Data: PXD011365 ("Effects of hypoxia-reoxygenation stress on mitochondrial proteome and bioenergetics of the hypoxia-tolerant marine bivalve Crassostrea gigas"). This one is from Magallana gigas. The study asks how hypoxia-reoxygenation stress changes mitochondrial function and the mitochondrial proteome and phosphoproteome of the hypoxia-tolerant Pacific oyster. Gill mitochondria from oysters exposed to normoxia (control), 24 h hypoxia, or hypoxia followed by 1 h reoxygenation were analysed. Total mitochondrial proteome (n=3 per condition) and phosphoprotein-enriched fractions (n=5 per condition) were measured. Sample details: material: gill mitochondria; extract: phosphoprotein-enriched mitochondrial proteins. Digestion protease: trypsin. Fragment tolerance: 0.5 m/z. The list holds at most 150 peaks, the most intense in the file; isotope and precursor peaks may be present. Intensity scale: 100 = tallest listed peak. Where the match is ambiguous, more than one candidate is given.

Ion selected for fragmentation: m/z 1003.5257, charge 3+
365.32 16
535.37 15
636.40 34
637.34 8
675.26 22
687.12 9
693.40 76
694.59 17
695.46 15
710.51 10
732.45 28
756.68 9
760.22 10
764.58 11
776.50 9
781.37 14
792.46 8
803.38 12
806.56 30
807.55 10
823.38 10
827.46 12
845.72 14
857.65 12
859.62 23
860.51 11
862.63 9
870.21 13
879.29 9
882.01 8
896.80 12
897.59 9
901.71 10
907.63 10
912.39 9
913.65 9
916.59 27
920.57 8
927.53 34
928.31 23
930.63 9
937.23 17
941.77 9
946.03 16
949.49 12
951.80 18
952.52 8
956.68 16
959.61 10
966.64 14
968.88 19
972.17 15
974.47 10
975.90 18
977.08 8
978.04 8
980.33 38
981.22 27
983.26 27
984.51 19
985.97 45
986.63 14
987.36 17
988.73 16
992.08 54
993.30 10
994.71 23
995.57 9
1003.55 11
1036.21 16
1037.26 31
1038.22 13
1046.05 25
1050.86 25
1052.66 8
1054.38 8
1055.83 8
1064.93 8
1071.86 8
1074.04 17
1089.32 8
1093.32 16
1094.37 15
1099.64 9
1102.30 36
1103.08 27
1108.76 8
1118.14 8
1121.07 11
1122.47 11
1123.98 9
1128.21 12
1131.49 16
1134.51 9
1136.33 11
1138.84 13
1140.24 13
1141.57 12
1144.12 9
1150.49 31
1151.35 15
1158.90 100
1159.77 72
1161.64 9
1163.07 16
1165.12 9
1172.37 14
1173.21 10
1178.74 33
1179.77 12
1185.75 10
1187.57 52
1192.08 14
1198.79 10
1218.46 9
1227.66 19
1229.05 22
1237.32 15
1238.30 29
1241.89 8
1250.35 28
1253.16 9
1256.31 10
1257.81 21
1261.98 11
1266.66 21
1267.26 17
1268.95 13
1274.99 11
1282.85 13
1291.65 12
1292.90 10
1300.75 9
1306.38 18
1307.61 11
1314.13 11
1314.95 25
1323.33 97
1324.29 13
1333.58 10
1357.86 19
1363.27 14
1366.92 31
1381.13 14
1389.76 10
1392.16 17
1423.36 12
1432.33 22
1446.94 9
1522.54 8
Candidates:
- QGVSYNNERDLLASGILQMILGTGISMK 90%
Formula: C129H218N36O42S2; Error: +2.7 ppm; Bond coverage: 9 of 27; Neutral mass: 3007.555 Da; Stretches of unproven order: Q1-N7, E8-L12, A13-I16, M19-I20, T23-I25, S26-K28
Peak annotations:
m/z 365.32: y3
m/z 535.37: y5 or b5
m/z 636.40: y6
m/z 637.34: y6 13C
m/z 693.40: y7
m/z 694.59: y7 13C
m/z 806.56: y8
m/z 807.55: y8 13C
m/z 859.62: b16²⁺
m/z 980.33: b18²⁺
m/z 1102.30: b20²⁺
m/z 1123.98: y21²⁺
m/z 1158.90: b21²⁺
m/z 1178.74: y11
m/z 1179.77: y11 13C
m/z 1187.57: b22²⁺
m/z 1291.65: y12
m/z 1389.76: b12